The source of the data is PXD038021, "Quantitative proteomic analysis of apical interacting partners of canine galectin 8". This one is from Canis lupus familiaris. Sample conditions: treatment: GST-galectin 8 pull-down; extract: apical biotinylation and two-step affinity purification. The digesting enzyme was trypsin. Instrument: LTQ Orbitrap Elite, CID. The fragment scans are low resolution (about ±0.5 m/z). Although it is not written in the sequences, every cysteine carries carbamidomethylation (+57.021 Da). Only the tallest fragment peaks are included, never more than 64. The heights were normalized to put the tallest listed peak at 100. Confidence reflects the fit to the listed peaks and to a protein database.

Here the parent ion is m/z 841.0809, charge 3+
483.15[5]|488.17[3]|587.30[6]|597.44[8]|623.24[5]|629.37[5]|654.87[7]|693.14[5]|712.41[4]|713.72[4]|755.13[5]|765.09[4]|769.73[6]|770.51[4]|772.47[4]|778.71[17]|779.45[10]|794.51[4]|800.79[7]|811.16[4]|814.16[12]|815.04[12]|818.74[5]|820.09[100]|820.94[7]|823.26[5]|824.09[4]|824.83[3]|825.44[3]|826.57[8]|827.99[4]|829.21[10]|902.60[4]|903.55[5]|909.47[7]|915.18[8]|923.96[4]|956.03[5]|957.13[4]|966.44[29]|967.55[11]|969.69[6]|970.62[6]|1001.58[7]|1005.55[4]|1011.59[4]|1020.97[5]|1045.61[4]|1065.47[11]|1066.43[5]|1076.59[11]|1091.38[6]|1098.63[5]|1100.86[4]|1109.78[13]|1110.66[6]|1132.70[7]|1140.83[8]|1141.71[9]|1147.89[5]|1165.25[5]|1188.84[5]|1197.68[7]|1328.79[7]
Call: KLQIQCVVEDDKVGTDM(+15.99)LEER
Reliability: 0.99
Modifications: oxidation on M17; Molecular formula: C104H177N29O39S2; Calculated monoisotopic mass: 2520.2200 Da; Precursor error: +0.3 ppm; Share of listed intensity explained: 32%; Bond coverage: 13 of 20; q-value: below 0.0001; Source protein: Elongation factor 1-beta (EEF1B2, A0A8P0TTN3); Protein positions: 216-236; Protein's organism: Canis lupus
Identified fragments:
- y8, 966.44
- b13++, 778.71
- b19++, 1109.78
- y8 iso1, 967.55
- y18++, 1076.59
- y9, 1065.47
- y19++, 1140.83
- b16++, 915.18
- y10++, 597.44
- y14++, 826.57
- b11, 1328.79
- y7, 909.47
- y11++, 654.87
- b8, 969.69
- b9, 1098.63
- y16++, 956.03
- y9 iso1, 1066.43